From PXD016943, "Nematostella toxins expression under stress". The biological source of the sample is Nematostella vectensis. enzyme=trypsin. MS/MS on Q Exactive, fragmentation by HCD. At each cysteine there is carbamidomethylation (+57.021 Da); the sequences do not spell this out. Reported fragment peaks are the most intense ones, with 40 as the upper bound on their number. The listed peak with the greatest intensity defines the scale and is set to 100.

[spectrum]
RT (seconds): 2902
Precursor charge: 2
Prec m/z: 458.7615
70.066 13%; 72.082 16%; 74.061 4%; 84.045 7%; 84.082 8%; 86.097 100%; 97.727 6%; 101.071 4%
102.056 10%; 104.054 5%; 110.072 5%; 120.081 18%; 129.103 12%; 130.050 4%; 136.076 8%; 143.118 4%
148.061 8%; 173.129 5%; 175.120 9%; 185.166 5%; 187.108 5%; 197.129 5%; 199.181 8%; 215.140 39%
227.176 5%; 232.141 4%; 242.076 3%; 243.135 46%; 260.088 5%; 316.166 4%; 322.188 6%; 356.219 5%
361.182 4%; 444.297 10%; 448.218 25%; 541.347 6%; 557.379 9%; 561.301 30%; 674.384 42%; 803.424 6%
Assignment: LEIISGER
Estimated confidence: 99%
Alternative assignments: none found
Modified residues: none
Chemical formula: C39H69N11O14
Calculated monoisotopic mass: 915.5025 Da
Mass error: +6.4 ppm
Peptide ends: one end was not made by the enzyme
Order not shown by the fragments: G6-E7
Matched peaks: {"immonium E-H2O": 84.045, "immonium L/I": 86.097, "immonium E": 102.056, "y(1)": 175.120, "II-CO internal": 199.181, "a(2)": 215.140, "II internal": 227.176, "b(2)": 243.135, "b(3)": 356.219, "y(3)": 361.182, "y(4)": 448.218, "y(5)": 561.301, "y(6)": 674.384, "y(7)": 803.424}